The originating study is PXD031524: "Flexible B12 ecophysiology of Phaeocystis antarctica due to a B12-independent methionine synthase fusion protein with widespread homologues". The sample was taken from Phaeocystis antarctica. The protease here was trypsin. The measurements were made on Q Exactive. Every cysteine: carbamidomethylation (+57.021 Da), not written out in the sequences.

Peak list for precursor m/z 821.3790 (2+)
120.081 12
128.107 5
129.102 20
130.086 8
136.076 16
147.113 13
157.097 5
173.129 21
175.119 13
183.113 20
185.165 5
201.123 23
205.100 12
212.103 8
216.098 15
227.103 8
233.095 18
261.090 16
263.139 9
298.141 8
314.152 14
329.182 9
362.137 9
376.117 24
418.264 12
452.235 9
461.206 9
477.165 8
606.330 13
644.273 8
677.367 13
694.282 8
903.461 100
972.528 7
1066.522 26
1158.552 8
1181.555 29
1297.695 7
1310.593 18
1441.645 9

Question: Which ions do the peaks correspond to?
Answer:
903.461 y9
1181.555 y11
1066.522 y10
376.117 MED internal
201.123 b2
173.129 a2
129.102 y1-H2O
183.113 b2-H2O
233.095 TM internal
1310.593 y12
136.076 immonium Y
261.090 ME internal
314.152 b3-H2O
677.367 y7
606.330 y6
147.113 y1
418.264 y4
205.100 TM-CO internal
362.137 TME internal
452.235 y9++
1441.645 y13
461.206 b4
298.141 PEA internal
477.165 TMED internal
227.103 PE internal
130.086 y1-NH3

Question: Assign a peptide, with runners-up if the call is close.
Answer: VTMEDYPEAGMSALK [99%]

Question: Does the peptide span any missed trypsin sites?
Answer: No site was missed.

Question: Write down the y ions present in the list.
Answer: y1, y4, y6, y7, y9, y10, y11, y12 and y13.